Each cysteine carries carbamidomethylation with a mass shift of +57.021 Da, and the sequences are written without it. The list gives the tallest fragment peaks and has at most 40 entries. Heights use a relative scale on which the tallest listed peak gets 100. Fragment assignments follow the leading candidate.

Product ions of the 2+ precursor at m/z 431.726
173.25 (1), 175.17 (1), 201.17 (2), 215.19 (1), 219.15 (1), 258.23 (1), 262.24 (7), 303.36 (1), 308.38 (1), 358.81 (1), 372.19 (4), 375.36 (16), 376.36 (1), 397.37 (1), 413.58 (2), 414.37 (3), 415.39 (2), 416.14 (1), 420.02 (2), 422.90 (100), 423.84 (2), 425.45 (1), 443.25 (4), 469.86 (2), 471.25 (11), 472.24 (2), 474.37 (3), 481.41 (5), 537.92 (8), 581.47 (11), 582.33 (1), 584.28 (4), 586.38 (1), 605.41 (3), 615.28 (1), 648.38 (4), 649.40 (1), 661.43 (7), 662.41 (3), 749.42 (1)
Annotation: 262.24 -> y2; 375.36 -> y3; 474.37 -> y4; 605.41 -> y5; 372.19 -> b3-NH3; 471.25 -> b4-NH3; 584.28 -> b5-NH3; 422.90 -> precursor-H2O^2; 376.36 -> y3 M+1; 472.24 -> b4-NH3 M+1
Peptide: QEMVLSR
Probability: 95%
Molecular formula: C35H63N11O12S
Neutral mass: 861.437 Da
Order not shown by the fragments: Q1-E2, S6-R7

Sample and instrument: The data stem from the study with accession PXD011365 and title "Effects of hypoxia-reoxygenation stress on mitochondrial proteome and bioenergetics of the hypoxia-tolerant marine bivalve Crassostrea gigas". Sample source (organism): Magallana gigas. Protein digestion was performed with trypsin. These are CID spectra. The fragment scans are low resolution (about ±0.5 m/z).